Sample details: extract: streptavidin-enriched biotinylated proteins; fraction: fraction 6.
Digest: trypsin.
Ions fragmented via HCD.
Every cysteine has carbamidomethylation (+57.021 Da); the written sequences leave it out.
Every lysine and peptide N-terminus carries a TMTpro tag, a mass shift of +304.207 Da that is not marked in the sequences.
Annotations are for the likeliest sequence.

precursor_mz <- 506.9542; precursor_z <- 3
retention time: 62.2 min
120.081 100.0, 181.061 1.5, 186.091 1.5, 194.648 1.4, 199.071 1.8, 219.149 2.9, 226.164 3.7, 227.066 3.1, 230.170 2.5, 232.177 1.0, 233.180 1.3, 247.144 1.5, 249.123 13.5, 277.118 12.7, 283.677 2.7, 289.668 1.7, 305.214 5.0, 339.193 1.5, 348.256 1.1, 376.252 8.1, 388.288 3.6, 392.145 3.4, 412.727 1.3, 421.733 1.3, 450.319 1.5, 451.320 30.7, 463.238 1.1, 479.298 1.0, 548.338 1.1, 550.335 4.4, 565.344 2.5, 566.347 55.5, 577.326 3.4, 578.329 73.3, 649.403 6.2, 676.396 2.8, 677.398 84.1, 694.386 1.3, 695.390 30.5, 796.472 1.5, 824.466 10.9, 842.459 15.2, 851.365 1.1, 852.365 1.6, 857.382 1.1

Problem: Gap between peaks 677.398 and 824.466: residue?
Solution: Here the gap is 147.068, a match for phenylalanine (F) with its residue mass of 147.068.

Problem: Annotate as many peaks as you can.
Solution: 120.08 (Imm-F) | 219.15 (int(VF-CO)) | 226.16 (y1++) | 247.14 (int(VF)) | 249.12 (int(FE-CO)) | 277.12 (int(FE)) | 283.68 (y2++) | 305.21 (cleaved tag) | 339.19 (y3-H2O++) | 348.26 (a1+) | 376.25 (b1+) | 392.15 (int(FED)) | 412.73 (y4-H2O++) | 421.73 (y4++) | 451.32 (y1+) | 479.30 (a2+) | 548.34 (y2-H2O+) | 550.34 (a3+) | 566.35 (y2+) | 578.33 (b3+) | 649.40 (a4+) | 677.40 (b4+) | 695.39 (y3+) | 796.47 (a5+) | 824.47 (b5+) | 842.46 (y4+)

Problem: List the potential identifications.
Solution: AMAVFEDK [99%]